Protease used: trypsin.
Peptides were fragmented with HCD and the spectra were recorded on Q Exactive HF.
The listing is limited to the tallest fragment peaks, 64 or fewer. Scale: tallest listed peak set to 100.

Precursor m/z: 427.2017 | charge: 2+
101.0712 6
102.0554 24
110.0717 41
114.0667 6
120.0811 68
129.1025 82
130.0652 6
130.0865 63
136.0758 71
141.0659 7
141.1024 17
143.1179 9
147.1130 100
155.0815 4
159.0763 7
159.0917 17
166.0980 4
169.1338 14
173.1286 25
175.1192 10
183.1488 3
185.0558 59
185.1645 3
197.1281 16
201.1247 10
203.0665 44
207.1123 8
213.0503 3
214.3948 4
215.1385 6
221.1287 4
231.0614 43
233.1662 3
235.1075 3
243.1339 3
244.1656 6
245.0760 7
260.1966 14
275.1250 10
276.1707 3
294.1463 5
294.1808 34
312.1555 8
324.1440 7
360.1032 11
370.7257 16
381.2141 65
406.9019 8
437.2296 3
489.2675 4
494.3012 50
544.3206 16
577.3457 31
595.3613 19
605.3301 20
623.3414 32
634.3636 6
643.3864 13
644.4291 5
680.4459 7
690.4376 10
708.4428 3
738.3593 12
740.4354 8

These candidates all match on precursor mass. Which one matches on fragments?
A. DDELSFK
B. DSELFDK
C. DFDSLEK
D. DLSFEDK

DDELSFK, candidate A. The counts of b and y ions that match are 8 for A, 3 for B, 2 for C and 2 for D.

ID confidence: fairly high, 95%
Ion assignments: E immonium = 102.0554; F immonium = 120.0811; y1-H2O = 129.1025; y1-NH3 = 130.0865; y1 = 147.1130; LS-CO internal = 173.1286; LS internal = 201.1247; a2 = 203.0665; SF-CO internal = 207.1123; b2-H2O = 213.0503; EL-CO internal = 215.1385; b2 = 231.0614; SF internal = 235.1075; EL internal = 243.1339; DE internal = 245.0760; y2-H2O = 276.1707; y2 = 294.1808; b3 = 360.1032; y3 = 381.2141; y4 = 494.3012; y5-H2O = 605.3301; y5 = 623.3414; y6 = 738.3593